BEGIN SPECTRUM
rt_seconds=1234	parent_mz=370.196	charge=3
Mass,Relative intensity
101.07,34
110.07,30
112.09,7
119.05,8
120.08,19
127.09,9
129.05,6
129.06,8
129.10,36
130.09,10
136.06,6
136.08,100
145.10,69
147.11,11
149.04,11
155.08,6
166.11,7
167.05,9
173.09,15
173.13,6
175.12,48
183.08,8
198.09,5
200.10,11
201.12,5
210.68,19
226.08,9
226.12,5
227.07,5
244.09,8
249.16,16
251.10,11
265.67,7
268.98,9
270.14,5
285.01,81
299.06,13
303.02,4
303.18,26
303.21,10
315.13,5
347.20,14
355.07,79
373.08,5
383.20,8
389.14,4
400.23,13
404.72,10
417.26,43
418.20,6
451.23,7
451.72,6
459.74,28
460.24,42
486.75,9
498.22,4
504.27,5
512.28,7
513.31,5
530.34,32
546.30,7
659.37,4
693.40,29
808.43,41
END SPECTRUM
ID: TAQDYLNKR
Conf.: 99%
Other possibilities: -
Mods: none | Calculated mass: 1107.5673 Da | Explained intensity: 52% | Backbone bonds with an ion: 8 of 8 | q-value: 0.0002 | Measured neutral mass: 1107.566 Da | Order not fixed by the main ion series: none
Ion assignments: imm Y at 136.08; a(2) at 145.10; y(1) at 175.12; y(3) at 417.26; y(7)-NH3(2+) at 460.24; y(6) at 808.43; imm Q at 101.07; y(4) at 530.34; y(5) at 693.40; y(7)-H2O(2+) at 459.74; b(2) at 173.09; y(5)(2+) at 347.20; y(3)-NH3 at 400.23; int(AQ) at 200.10; y(2) at 303.21; y(6)(2+) at 404.72; int(QD) at 244.09; y(4)(2+) at 265.67; imm R-NH3 at 112.09; b(2)-H2O at 155.08; int(AQD) at 315.13; y(4)-NH3 at 513.31; y(6)(3+) at 270.14; y(8)(2+) at 504.27

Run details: The protein sample was treated with trypsin for digestion. The peptides were measured on Q Exactive HF.